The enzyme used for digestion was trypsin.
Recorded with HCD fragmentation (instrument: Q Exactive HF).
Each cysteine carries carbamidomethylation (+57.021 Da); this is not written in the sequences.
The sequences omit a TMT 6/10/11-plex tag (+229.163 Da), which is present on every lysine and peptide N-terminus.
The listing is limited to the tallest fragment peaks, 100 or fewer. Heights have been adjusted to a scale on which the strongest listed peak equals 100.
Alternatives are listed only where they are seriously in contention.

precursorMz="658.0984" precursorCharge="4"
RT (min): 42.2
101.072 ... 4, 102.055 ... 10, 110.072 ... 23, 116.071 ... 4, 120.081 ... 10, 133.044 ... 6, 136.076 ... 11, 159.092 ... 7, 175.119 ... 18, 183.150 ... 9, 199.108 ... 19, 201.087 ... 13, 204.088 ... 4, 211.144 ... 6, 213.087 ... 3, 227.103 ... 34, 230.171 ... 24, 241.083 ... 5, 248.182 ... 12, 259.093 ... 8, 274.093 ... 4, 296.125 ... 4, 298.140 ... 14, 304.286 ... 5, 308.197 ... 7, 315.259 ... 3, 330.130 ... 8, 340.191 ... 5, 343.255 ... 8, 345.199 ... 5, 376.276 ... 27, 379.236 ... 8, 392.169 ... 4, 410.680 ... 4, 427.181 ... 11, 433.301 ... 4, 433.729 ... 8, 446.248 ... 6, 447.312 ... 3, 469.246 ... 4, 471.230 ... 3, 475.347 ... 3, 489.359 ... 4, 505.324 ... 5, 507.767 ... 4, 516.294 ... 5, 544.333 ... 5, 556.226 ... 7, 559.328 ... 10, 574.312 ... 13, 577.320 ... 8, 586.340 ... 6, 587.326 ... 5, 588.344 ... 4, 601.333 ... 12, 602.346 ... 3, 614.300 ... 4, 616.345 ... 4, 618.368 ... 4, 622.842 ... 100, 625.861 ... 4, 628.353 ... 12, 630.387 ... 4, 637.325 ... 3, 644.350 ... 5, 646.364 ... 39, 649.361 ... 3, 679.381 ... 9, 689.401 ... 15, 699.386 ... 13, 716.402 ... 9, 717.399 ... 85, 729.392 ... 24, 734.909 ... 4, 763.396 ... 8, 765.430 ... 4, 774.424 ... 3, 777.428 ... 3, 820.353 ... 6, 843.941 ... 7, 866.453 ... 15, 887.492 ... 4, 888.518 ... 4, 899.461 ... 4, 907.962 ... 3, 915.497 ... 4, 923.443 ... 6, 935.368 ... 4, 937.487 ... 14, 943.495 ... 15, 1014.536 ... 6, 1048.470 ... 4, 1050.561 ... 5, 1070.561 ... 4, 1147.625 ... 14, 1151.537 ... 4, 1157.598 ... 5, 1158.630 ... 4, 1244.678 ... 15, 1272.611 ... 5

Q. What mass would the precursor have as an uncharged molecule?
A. 2628.364 Da [(m/z − 1.00728) × 4].

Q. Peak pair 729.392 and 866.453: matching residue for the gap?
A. Subtraction gives 137.061, which matches the residue mass of histidine (H) (137.059).

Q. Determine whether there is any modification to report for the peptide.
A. None to report.

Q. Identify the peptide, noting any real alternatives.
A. ISESAPEAEELPPIAHGAPITDR - 0.99

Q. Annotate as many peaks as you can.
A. 622.842 = y12 2+, 717.399 = b5, 646.364 = b4, 227.103 = int. PE, 729.392 = y7, 230.171 = whole tag, 110.072 = imm. H, 199.108 = int. PE-CO, 175.119 = y1, 689.401 = a5, 1244.678 = y12, 943.495 = b7, 866.453 = y8, 298.140 = int. APE, 1147.625 = y11, 937.487 = y9, 574.312 = y11 2+, 699.386 = b5-H2O, 201.087 = int. EA, 601.333 = y5, 628.353 = b4-H2O, 427.181 = int. PEAE, 102.055 = imm. E, 559.328 = b3, 679.381 = y13 2+, 183.150 = int. LP-CO, 379.236 = int. PPIA, 433.729 = y8 2+, 259.093 = int. EE, 330.130 = int. EAE, 343.255 = b1, 308.197 = int. LPP, 843.941 = y16 2+, 556.226 = int. PEAEE, 1014.536 = b8, 211.144 = int. LP, 1272.611 = b10, 516.294 = int. PPIAH, 241.083 = int. EE-H2O, 1050.561 = y10, 618.368 = a4, 734.909 = y14-H2O 2+, 469.246 = y9 2+, 899.461 = y17-H2O 2+, 915.497 = a7, 315.259 = a1
Apparently also in the isolation window: FAEWCLDYGAHGCR [z=3] - 392.169 = y3, 577.320 = b3, 763.396 = b4, 820.353 = y7, 1048.470 = y9, 1151.537 = b7